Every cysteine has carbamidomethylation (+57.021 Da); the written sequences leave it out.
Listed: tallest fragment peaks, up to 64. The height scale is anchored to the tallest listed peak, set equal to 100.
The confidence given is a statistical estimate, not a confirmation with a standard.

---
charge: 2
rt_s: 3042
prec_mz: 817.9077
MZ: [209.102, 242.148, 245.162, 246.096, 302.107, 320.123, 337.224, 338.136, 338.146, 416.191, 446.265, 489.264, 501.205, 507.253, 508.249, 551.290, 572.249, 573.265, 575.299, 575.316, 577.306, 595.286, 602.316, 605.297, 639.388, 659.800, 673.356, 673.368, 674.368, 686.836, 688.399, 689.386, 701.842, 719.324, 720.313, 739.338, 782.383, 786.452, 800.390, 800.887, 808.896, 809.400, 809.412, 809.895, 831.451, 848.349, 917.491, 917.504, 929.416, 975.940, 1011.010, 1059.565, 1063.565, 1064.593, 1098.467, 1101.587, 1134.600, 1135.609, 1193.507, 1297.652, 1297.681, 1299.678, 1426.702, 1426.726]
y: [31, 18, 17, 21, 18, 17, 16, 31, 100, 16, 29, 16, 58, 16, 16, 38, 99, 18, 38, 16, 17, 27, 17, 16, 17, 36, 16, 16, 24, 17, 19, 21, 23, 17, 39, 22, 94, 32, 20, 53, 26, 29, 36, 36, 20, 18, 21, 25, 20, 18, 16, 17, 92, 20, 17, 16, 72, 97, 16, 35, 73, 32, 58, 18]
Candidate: AHEYAFEVIEEVAK 99%
Molecular formula: C75H111N17O24; Theoretical neutral mass: 1633.7988 Da; Precursor mass error: +1.3 ppm; Bonds covered: 11 of 13; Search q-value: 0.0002; Observed mass: 1633.801 Da; Order not fixed by the main ion series: V12-K14
Identified fragments:
- 338.146: b3
- 572.249: b5
- 1135.609: y10 M+1
- 782.383: y13^2
- 1063.565: y9
- 1297.681: y11
- 1134.600: y10
- 1426.702: y12
- 501.205: b4
- 575.299: y5
- 659.800: b11^2
- 809.895: prec-17^2 M+1
- 209.102: b2
- 446.265: y4
- 809.400: prec-17^2
- 595.286: b10^2
- 808.896: prec-18^2
- 929.416: b8-18
- 688.399: y6
- 848.349: b7
- 719.324: b6

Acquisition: The sample analysed here came from Candidatus Lokiarchaeum ossiferum. The study asks which proteins interact with the archaeal actin homologue (Lokiactin) in the Asgard archaeon Candidatus Lokiarchaeum ossiferum, as part of work on actin-dependent protrusion dynamics and crawling motility. Formaldehyde-crosslinked enrichment cultures were lysed, and Lokiactin complexes were immunoprecipitated with an anti-Lokiactin antibody, with IgG beads as the negative control, in replicate pull-downs. Experimental condition: material: formaldehyde-crosslinked cell lysate; treatment: anti-Lokiactin antibody pull-down; extract: immunoprecipitation, on-bead digest. Protease for the digest: trypsin. Data acquired on timsTOF HT.